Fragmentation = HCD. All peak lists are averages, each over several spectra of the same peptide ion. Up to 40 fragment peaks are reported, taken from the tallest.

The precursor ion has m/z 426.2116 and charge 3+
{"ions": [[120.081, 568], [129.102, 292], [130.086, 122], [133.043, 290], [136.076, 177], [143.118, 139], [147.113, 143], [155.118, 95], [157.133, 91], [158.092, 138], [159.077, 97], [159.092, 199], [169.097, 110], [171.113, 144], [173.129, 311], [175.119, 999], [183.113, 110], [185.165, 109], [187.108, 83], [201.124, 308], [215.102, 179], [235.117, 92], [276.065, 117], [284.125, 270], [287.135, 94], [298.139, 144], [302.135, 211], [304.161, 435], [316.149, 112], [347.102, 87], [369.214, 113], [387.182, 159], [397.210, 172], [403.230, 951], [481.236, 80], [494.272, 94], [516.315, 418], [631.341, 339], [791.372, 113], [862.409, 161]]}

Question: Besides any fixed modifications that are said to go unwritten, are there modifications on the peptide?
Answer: Yes - carbamidomethylation on C6.

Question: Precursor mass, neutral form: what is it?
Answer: 1275.613 Da, from (m/z − 1.00728) × 3.

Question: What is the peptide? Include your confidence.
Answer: VDSIAC(cam)DLVER - very strong, 99%

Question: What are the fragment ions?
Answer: 133.043 C(cam) immonium; 158.092 y1-17; 173.129 SI-28 internal; 175.119 y1; 183.113 SI-18 internal; 187.108 a2; 201.124 SI internal; 215.102 b2; 276.065 C(cam)D internal; 284.125 b3-18; 287.135 y2-17; 298.139 DSI-18 internal; 302.135 b3; 304.161 y2; 316.149 DSI internal; 347.102 AC(cam)D internal; 387.182 y6-18^2; 397.210 b4-18; 403.230 y3; 516.315 y4; 631.341 y5; 791.372 y6; 862.409 y7

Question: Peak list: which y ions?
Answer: y1, y2, y3, y4, y5, y6 and y7.